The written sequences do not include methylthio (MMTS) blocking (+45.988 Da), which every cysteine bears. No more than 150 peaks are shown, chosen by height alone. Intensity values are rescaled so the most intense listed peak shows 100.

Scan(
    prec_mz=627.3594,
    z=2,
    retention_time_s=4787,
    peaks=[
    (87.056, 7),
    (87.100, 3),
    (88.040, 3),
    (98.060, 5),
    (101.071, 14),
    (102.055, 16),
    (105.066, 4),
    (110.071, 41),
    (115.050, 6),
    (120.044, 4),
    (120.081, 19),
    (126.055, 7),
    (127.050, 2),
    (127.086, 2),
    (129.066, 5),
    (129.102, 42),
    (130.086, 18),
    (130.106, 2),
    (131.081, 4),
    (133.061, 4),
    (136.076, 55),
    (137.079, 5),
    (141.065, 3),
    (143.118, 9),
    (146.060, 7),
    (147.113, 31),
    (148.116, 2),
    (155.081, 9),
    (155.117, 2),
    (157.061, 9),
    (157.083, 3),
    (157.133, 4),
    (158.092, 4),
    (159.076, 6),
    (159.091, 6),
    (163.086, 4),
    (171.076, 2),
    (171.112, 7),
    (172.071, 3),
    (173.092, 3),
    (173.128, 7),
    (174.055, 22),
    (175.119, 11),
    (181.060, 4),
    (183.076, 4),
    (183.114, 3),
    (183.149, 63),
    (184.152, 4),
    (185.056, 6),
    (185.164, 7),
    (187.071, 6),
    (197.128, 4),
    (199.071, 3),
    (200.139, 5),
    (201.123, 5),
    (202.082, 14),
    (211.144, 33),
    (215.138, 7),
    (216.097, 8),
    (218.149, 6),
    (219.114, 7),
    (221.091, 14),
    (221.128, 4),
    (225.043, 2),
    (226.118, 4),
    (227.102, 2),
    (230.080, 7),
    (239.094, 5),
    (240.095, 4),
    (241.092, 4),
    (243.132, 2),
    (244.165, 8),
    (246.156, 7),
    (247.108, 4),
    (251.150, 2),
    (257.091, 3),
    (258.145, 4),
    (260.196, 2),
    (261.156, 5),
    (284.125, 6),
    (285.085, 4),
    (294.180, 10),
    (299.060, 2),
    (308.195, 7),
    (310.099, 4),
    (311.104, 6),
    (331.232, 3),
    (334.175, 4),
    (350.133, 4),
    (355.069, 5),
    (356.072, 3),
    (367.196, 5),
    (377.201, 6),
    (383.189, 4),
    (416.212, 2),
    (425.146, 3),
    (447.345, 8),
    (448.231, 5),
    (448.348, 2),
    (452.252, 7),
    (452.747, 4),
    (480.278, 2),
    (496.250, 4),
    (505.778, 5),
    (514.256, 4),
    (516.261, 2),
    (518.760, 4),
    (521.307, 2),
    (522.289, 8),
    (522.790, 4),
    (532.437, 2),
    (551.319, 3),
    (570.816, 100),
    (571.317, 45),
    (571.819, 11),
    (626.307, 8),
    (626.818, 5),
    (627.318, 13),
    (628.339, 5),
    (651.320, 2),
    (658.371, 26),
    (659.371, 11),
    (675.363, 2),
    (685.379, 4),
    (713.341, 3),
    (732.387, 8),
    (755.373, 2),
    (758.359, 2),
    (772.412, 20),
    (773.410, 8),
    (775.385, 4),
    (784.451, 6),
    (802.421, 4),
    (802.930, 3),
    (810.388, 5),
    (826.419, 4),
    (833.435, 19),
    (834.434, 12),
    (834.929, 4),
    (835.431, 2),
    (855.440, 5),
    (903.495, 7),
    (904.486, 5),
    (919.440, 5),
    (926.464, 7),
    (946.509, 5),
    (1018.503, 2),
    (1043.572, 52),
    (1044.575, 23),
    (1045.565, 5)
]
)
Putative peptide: LPPITGGASELAK, probability 99%
Modified residues: none | Chemical formula: C56H96N14O18 | Calculated monoisotopic mass: 1252.7027 Da | Matched intensity: 41% | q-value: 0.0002 | Protein match: Protein LIAT1 (LIAT1, Q6ZQX7) | Position in protein: 70-82 | Neutral mass: 1252.704 Da | Residues whose order the peaks leave open: G7-E10
Marked peaks:
147.113 → y1
218.149 → y2
331.232 → y3
675.363 → y7
732.387 → y8
833.435 → y9
1043.572 → y11
522.289 → y11++
570.816 → y12++
211.144 → b2
308.195 → b3
129.102 → y1-H2O
130.086 → y1-NH3
200.139 → y2-H2O
201.123 → y2-NH3
183.149 → a2
216.097 → int(TGG)
102.055 → Imm-E
130.106 → y1-H2O iso1
148.116 → y1 iso1
184.152 → a2 iso1
522.790 → y11++ iso1
571.317 → y12++ iso1
571.819 → y12++ iso2
834.434 → y9 iso1
835.431 → y9 iso2
1044.575 → y11 iso1

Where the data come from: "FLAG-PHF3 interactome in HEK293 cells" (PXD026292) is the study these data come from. Sample source (organism): Homo sapiens. Sample details: strain: HEK293T; material: cells (anti-FLAG immunoprecipitate); time: 48 h after transfection. Peptides were generated by digestion with trypsin. Acquisition: HCD on Q Exactive.